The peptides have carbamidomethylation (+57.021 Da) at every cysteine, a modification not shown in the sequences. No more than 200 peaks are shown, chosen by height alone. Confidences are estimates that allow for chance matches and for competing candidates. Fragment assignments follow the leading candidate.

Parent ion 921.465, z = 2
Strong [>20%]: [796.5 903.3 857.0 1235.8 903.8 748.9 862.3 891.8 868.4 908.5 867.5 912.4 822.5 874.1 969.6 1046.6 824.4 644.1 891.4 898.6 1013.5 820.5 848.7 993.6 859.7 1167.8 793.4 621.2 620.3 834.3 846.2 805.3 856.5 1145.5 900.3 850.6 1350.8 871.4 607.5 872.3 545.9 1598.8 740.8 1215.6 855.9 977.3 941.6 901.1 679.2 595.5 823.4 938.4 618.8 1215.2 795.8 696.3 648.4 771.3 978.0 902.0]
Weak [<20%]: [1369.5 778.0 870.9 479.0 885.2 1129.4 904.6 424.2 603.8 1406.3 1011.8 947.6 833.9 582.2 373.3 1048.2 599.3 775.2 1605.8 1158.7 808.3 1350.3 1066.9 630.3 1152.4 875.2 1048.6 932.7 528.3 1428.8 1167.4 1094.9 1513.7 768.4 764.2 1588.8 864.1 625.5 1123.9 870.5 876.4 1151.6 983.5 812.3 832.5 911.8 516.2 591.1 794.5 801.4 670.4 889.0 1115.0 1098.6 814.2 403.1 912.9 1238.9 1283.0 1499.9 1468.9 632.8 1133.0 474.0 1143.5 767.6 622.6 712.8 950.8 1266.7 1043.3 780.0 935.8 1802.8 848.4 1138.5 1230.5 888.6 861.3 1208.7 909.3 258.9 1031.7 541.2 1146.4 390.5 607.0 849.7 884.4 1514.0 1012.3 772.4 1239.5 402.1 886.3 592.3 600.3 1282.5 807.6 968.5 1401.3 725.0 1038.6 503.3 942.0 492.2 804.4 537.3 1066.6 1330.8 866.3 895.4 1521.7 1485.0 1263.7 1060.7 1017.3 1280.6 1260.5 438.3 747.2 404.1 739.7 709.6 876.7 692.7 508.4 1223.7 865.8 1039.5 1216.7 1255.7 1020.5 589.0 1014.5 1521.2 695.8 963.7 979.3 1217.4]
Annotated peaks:
  796.5 y8
  867.5 y9 +A
  1235.8 y13
  1350.8 y14 +D
  1513.7 y15 +Y
  492.2 b5
  607.5 b6 +D
  1046.6 b11
  1143.5 b12 +P
  1428.8 b15 +TPS
  1499.9 b16 +A
  1598.8 b17 +V
  912.4 precursor-H2O(2+)
First choice: AASVYDPAEAAPTPSAVPK
Match probability: 0.98
Modifications: none
Calculated monoisotopic mass: 1840.9207 Da
Matched intensity: 11%
Organism: Prymnesium parvum

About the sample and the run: The biological material was derived from Prymnesium parvum. Conditions of this sample: strain: 12B1; material: lyophilized cell pellet; extract: tryptic peptides (urea/SDS lysate). The enzyme used for digestion was trypsin. Instrument: Orbitrap Fusion, CID. Fragment masses are of low resolution, good to about 0.5 m/z.